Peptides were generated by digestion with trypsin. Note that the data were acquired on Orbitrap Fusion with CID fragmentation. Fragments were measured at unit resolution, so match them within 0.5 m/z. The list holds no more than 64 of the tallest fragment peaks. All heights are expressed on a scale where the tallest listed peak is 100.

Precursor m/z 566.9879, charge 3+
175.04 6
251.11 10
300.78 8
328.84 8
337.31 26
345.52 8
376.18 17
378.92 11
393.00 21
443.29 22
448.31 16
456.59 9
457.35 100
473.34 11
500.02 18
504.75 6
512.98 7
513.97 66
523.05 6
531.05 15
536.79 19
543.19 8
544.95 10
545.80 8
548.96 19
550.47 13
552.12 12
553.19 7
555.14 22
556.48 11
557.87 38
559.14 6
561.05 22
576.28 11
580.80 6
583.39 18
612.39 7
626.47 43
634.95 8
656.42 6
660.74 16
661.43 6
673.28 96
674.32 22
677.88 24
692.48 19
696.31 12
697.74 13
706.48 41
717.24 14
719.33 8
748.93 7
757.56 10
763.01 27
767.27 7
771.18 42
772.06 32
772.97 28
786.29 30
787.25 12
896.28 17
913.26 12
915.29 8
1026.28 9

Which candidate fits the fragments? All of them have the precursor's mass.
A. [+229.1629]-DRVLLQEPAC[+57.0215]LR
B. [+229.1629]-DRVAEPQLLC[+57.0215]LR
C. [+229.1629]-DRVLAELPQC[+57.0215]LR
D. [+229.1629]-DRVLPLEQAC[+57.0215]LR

C; [+229.1629]-DRVLAELPQC[+57.0215]LR. The b and y ion matches total 10 for A, 14 for B, 20 for C and 10 for D.

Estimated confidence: 99%
Identified fragments:
  175.04 y1+
  251.11 b2++
  300.78 b3++
  337.31 y5++
  393.00 b5++
  448.31 y3+
  457.35 b6++
  473.34 a2+
  504.75 b7-H2O++
  513.97 b7++
  550.47 y9++
  561.05 precursor-H2O+++
  576.28 y4+
  583.39 b3-NH3+
  626.47 b9++
  656.42 y5-NH3+
  673.28 y5+
  674.32 y5+ isotope
  677.88 y11++
  706.48 b10++
  763.01 b11++
  786.29 y6+
  787.25 y6+ isotope
  915.29 y7+